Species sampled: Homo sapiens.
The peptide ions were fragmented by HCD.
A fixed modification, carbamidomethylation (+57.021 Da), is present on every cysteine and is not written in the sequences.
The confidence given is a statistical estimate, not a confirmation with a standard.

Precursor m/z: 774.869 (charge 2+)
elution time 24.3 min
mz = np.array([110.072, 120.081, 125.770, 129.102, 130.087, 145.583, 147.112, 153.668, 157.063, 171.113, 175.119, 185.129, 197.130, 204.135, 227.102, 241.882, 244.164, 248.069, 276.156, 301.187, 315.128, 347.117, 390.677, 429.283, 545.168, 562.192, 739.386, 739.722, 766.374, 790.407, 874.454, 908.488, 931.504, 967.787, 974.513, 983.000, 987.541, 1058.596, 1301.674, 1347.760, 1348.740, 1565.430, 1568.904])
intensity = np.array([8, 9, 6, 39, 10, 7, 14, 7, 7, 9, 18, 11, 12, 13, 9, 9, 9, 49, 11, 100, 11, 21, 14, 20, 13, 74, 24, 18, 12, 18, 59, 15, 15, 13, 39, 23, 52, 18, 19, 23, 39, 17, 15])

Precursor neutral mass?
The neutral mass is 1547.723 Da, from (m/z − 1.00728) × 2.

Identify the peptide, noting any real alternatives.
SCENAIVCWKPGK
Estimated probability: 0.99
Not ruled out: none found

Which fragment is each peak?
ion	m/z
y1-H2O	129.102
y1-NH3	130.087
y1	147.112
int AI	185.129
y2	204.135
b2	248.069
y3	301.187
int ENA	315.128
int CW	347.117
y4	429.283
b5-NH3	545.168
b5	562.192
y7	874.454
y8	987.541
y9	1058.596
y11	1301.674

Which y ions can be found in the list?
y1, y2, y3, y4, y7, y8, y9 and y11.

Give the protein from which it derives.
Polycomb protein EED (EED, O75530), residues 323 to 335.

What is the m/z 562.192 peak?
That's b5 at m/z 562.192, in other words the first 5 residues (SCENA), charge 1+.

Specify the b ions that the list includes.
b2 and b5.